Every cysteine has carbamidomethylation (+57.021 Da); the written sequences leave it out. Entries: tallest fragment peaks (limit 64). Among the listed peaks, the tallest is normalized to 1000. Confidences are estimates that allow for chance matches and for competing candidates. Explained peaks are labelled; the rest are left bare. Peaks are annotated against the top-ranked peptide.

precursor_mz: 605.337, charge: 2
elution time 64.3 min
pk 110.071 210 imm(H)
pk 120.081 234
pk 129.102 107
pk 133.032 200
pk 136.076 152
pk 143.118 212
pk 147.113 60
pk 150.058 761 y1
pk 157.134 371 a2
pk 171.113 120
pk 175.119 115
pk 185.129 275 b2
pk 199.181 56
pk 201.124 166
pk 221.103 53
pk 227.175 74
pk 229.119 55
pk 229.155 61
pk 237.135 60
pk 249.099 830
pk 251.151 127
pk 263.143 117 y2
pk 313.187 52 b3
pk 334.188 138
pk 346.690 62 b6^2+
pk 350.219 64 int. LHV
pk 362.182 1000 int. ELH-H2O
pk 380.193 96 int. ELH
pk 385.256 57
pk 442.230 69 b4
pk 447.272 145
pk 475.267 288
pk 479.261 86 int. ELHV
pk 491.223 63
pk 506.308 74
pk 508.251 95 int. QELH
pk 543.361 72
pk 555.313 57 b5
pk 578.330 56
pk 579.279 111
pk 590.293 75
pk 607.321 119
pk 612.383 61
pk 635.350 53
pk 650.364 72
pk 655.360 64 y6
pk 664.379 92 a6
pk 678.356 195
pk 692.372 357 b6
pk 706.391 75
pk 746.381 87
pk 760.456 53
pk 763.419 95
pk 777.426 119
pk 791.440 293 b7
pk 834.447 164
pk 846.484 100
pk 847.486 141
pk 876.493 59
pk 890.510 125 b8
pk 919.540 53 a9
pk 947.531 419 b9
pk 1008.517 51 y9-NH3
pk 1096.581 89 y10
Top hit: IAQELHVVGLM
Reliability: 0.99
Mods: none | Elemental formula: C54H92N14O15S | Backbone bonds with an ion: 10 of 10 | Observed mass: 1208.659 Da | Specificity: one end was not made by the enzyme | Residues whose order the peaks leave open: none

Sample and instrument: Cleaved with trypsin. Fragment spectra were generated by HCD and measured on Orbitrap Exploris 480.